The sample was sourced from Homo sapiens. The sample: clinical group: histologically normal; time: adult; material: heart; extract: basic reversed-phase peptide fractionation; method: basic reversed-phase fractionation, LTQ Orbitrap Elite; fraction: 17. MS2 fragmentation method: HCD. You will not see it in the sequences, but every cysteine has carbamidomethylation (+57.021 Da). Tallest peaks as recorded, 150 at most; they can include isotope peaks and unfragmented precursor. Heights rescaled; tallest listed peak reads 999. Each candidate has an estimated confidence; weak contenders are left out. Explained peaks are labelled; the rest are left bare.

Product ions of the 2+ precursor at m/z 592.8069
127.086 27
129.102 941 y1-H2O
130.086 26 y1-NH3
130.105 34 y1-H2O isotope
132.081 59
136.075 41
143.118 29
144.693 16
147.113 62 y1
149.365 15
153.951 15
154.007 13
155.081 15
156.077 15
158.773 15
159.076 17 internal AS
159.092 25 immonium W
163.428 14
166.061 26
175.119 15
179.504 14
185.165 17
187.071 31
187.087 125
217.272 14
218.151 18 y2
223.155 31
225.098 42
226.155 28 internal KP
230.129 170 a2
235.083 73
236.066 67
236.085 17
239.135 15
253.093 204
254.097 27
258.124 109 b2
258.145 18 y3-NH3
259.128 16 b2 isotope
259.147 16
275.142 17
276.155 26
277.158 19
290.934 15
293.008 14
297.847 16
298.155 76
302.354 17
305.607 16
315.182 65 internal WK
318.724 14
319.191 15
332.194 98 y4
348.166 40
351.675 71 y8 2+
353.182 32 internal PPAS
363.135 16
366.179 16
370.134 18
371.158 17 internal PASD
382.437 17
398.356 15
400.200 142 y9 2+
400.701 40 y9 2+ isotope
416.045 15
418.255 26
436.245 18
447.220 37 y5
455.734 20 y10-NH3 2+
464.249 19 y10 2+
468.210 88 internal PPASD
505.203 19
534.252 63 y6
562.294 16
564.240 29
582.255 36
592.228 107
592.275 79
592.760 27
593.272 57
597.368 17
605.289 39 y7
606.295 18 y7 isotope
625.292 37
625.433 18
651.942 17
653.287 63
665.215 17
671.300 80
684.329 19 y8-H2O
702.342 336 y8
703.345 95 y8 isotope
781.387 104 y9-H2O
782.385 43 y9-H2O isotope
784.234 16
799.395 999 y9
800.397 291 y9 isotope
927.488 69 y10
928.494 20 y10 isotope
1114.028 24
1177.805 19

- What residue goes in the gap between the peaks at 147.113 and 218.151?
  The two peaks differ by 71.038; this matches alanine (A), residue mass 71.037.

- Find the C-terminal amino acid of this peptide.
  Lysine, written K.

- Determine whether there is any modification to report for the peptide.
  No, nothing to report.

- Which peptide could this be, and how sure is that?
  AWKPPASDGGAK (prob. 0.99)

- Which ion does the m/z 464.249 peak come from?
  m/z 464.249, ion y10 2+, the last 10 residues (KPPASDGGAK), charge 2+.

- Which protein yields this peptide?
  Titin (TTN, Q8WZ42), residues 31771 to 31782.

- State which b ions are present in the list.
  b2.

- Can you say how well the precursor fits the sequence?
  Taking 592.8066 as the calculated m/z, the error equals +0.6 ppm.